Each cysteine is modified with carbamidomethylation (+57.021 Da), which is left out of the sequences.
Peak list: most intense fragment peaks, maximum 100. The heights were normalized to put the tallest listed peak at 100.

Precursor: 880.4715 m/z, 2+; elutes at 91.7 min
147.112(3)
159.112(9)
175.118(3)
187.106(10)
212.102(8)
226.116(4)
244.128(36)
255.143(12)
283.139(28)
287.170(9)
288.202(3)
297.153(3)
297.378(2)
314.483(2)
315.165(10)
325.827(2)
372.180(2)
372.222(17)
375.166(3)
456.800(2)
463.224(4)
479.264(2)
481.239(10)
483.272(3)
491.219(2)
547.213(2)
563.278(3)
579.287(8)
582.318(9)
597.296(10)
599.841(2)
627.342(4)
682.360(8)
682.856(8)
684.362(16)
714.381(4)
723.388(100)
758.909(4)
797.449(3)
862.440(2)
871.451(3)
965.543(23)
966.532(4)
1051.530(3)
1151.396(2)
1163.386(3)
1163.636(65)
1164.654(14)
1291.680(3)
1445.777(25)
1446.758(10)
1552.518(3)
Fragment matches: 147.112 (y1 +K), 372.222 (y3 +PQ), 627.342 (y6 +PSA), 684.362 (y7 +G), 797.449 (y8 +L), 965.543 (y10 +PA), 483.272 (y10²⁺), 1163.636 (y12 +PT), 582.318 (y12²⁺), 1445.777 (y16), 723.388 (y16²⁺), 758.909 (y17²⁺ +A), 187.106 (b2 +SV), 244.128 (b3 +G), 315.165 (b4 +A), 597.296 (b8), 714.381 (y16-H2O²⁺), 226.116 (b3-H2O), 297.153 (b4-H2O), 579.287 (b8-H2O), 159.112 (a2), 287.170 (a4), 212.102 (internal-PGG), 283.139 (internal-GAPG), 481.239 (internal-PSAPQ)
Peptide call: SVGAPGGAPTPALGPSAPQK (prob. 99%)
Chemical formula: C77H126N22O25
Precursor mass error: +1.1 ppm
Share of listed intensity explained: 79%
Precursor neutral mass: 1758.928 Da
Residues the ladder does not order: S1-V2, P5-A8, P9-T10, P11-A12, P15-A17, P18-Q19

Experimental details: Sample origin: Homo sapiens. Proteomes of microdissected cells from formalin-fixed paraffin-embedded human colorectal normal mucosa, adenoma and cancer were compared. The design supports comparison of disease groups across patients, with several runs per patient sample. Recorded for this sample: material: colorectal tissue, microdissected cells (FFPE); clinical group: cancer. Proteolysis was carried out with trypsin. Fragmentation was carried out by HCD.